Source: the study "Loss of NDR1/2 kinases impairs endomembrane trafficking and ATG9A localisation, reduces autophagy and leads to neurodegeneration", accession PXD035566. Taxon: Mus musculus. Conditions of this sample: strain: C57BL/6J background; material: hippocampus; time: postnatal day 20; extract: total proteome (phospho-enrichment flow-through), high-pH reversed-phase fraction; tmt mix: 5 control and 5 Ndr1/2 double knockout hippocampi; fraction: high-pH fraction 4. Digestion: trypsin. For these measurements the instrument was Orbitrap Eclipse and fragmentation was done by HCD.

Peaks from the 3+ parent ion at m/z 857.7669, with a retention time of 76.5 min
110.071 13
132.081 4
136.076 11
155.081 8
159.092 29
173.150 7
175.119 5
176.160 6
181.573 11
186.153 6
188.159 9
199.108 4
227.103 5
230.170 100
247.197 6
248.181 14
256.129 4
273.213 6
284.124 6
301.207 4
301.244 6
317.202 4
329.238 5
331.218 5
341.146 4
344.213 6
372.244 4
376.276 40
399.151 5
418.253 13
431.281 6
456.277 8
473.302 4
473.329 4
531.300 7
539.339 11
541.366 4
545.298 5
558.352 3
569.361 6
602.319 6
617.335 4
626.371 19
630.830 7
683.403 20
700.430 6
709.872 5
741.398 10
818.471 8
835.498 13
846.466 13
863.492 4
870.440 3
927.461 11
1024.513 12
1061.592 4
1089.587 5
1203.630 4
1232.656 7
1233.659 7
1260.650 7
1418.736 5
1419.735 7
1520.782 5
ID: (tmt)-SRLNYPENGWTPGEDSYK(tmt) [very strong, 99%]
PTMs: a TMT 6/10/11-plex tag on the N-terminus and a TMT 6/10/11-plex tag on K18; Formula: C109[13C]8H173N27[15N]2O36; Monoisotopic mass: 2570.2807 Da; Bonds covered: 14 of 17; Order not shown by the fragments: L3-N4, P6-E7, W10-T11
Interpreted peaks:
110.071 13 none
132.081 4 none
136.076 11 Y immonium
155.081 8 PG internal
159.092 29 W immonium
173.150 7 none
175.119 5 none
176.160 6 none
181.573 11 none
186.153 6 none
188.159 9 none
199.108 4 TP internal
227.103 5 PE internal
230.170 100 intact tag
247.197 6 none
248.181 14 none
256.129 4 TPG internal
273.213 6 none
284.124 6 PGE internal
301.207 4 none
301.244 6 none
317.202 4 b1+
329.238 5 none
331.218 5 none
341.146 4 PEN internal
344.213 6 none
372.244 4 none
376.276 40 y1+
399.151 5 PGED internal
418.253 13 none
431.281 6 none
456.277 8 b2-NH3+
473.302 4 b2+
473.329 4 none
531.300 7 none
539.339 11 y2+
541.366 4 none
545.298 5 b7++
558.352 3 none
569.361 6 b3-NH3+
602.319 6 b8++
617.335 4 none
626.371 19 y3+
630.830 7 b9++
683.403 20 b4-NH3+
700.430 6 b4+
709.872 5 none
741.398 10 y4+
818.471 8 none
835.498 13 a5+
846.466 13 b5-NH3+
863.492 4 b5+
870.440 3 y5+
927.461 11 y6+
1024.513 12 y7+
1061.592 4 a7+
1089.587 5 b7+
1203.630 4 b8+
1232.656 7 a9+
1233.659 7 a9+ isotope
1260.650 7 b9+
1418.736 5 none
1419.735 7 none
1520.782 5 none